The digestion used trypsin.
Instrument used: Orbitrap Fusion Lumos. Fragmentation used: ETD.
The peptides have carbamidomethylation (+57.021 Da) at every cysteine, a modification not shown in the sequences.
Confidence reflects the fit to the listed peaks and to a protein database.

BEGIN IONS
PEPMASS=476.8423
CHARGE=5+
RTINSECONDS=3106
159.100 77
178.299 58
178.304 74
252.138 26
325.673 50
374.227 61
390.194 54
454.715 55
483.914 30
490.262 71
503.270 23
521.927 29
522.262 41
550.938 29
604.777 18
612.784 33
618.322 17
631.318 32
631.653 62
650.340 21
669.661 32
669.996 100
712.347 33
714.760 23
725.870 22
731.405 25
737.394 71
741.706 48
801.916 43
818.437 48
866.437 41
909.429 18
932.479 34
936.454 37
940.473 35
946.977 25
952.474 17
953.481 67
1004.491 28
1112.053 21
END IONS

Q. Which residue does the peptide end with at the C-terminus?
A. Arginine (R).

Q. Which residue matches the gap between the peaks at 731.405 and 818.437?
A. For a gap of 87.032, the match is serine (S), with residue mass 87.032.

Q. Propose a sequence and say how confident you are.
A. KTQDQISNIKYHEEFEKSR 99%

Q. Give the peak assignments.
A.
- 159.10: z1+
- 252.14: z4++
- 325.67: z5++
- 374.23: z3+
- 390.19: z6++
- 454.72: z7++
- 483.91: z11+++
- 490.26: c4+
- 503.27: z4+
- 521.93: z12+++
- 522.26: z12+++ iso1
- 550.94: z13+++
- 604.78: z9++
- 618.32: c5+
- 631.32: z15+++
- 631.65: z15+++ iso1
- 650.34: z5+
- 669.66: z16+++
- 670.00: c16+++
- 712.35: z17+++
- 731.41: c6+
- 737.39: c12++
- 741.71: c18+++
- 801.92: c13++
- 818.44: c7+
- 866.44: c14++
- 909.43: z7+H+
- 932.48: c8+
- 1004.49: c16++
- 1112.05: c18++

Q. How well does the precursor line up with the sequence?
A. Compared with the calculated m/z (476.8437), the error amounts to -2.8 ppm.

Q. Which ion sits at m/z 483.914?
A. m/z 483.914 corresponds to z11+++, i.e. the last 11 residues (IKYHEEFEKSR), charge 3+.